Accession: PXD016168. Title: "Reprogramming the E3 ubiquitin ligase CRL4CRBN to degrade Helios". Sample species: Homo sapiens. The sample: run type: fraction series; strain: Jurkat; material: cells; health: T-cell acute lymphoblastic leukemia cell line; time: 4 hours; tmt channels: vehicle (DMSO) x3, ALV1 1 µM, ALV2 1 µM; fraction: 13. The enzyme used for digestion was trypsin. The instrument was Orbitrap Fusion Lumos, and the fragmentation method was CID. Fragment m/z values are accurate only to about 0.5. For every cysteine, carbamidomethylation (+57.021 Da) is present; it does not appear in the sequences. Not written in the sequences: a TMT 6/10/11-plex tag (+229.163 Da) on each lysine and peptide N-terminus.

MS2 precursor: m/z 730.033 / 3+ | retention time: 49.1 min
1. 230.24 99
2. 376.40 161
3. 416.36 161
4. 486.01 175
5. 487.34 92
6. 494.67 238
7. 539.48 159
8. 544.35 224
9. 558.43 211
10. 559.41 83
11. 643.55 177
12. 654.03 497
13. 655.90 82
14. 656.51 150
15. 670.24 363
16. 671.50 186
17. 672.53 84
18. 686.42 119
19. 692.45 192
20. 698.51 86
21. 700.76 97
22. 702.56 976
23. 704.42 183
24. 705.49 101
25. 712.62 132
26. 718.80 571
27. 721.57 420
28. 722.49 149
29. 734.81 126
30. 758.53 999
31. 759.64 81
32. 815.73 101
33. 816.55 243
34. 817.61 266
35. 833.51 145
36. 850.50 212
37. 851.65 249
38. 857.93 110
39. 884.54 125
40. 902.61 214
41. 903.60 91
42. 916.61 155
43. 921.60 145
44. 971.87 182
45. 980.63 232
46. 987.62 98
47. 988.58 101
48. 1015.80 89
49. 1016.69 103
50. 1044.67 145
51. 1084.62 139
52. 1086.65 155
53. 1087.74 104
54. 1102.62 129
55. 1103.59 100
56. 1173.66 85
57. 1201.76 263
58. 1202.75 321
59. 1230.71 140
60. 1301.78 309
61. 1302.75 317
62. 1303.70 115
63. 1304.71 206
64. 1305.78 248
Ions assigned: [(230.24, "y2 +PN"), (721.57, "y6"), (850.50, "y7 +E"), (987.62, "y8 +H"), (1102.62, "y9 +D"), (1173.66, "y10 +A"), (851.65, "y16^2"), (487.34, "b2 +QE"), (671.50, "b4 +AL"), (758.53, "b5 +S"), (902.61, "b7 +GS"), (1015.80, "b8 +L"), (1086.65, "b9 +A"), (1201.76, "b10 +D"), (670.24, "b11^2 +H"), (734.81, "b12^2 +E"), (654.03, "b16^3"), (704.42, "y6-NH3"), (833.51, "y7-NH3"), (1084.62, "y9-H2O"), (884.54, "b7-H2O"), (643.55, "a4"), (558.43, "y5 or b3"), (672.53, "b4 iso1"), (705.49, "y6-NH3 iso1"), (722.49, "y6 iso1"), (903.60, "b7 iso1"), (1087.74, "b9 iso1"), (1103.59, "y9 iso1")]
Top hit: QEALSGSLADHEYTARPN
Probability correct: 99%
Mods: only the fixed ones; Chemical formula: C90[13C]4H147N26[15N]O33; Bond coverage: 10 of 17; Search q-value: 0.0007; Protein match: Histone lysine demethylase PHF8 (PHF8, Q9UPP1); Position in protein: 978-995; Species: Homo sapiens; Precursor neutral mass: 2187.077 Da